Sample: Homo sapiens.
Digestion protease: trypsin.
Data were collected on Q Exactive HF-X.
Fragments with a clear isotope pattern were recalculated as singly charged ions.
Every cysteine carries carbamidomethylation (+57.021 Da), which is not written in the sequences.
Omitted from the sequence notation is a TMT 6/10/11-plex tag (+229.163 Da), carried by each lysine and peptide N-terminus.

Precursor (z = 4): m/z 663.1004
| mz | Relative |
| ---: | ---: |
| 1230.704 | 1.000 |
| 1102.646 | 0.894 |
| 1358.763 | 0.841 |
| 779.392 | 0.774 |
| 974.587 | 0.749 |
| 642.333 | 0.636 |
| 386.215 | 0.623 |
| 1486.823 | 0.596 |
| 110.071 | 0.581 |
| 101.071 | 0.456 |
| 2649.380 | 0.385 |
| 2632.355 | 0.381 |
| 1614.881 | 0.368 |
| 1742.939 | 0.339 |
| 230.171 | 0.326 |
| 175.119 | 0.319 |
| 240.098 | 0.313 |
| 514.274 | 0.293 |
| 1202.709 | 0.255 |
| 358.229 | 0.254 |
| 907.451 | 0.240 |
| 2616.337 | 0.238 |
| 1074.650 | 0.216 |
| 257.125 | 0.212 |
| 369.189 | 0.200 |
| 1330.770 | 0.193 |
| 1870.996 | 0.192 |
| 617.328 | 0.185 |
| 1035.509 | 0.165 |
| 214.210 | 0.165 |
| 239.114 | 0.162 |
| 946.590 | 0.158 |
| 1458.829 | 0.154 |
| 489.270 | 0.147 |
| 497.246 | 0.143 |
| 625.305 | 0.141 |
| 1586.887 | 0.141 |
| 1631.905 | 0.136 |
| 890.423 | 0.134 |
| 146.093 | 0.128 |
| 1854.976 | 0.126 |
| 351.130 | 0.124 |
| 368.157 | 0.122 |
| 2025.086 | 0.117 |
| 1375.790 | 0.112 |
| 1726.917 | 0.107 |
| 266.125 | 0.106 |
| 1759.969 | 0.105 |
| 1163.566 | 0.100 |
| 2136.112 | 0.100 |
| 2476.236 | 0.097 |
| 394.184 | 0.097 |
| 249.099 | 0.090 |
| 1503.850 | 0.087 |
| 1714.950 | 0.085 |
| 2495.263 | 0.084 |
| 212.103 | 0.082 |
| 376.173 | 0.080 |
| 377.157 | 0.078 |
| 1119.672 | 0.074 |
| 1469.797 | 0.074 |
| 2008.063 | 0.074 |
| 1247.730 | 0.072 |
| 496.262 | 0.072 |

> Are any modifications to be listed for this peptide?
No, nothing to report.

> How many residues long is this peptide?
Number of residues: 17.

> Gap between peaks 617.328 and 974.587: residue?
A gap of 357.259 fits lysine (K) with a TMT 6/10/11-plex tag, residue mass 357.258.

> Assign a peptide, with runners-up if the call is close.
#1 QMQKQQQQQQQHQQPNR - 0.99

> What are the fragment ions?
* 101.071 = Q immonium
* 110.071 = H immonium
* 175.119 = y(1)
* 212.103 = int(PN)
* 230.171 = tag ion
* 257.125 = int(QQ)
* 266.125 = int(QH)
* 358.229 = b(1)
* 369.189 = y(3)-NH3
* 386.215 = y(3)
* 394.184 = int(QQH)
* 489.270 = b(2)
* 496.262 = y(4)-H2O
* 497.246 = y(4)-NH3
* 514.274 = y(4)
* 617.328 = b(3)
* 625.305 = y(5)-NH3
* 642.333 = y(5)
* 779.392 = y(6)
* 890.423 = y(7)-NH3
* 907.451 = y(7)
* 946.590 = a(4)
* 974.587 = b(4)
* 1035.509 = y(8)
* 1074.650 = a(5)
* 1102.646 = b(5)
* 1163.566 = y(9)
* 1202.709 = a(6)
* 1230.704 = b(6)
* 1330.770 = a(7)
* 1358.763 = b(7)
* 1458.829 = a(8)
* 1469.797 = b(8)-NH3
* 1486.823 = b(8)
* 1586.887 = a(9)
* 1614.881 = b(9)
* 1714.950 = a(10)
* 1742.939 = b(10)
* 1870.996 = b(11)
* 2008.063 = b(12)
* 2136.112 = b(13)
* 2649.380 = prec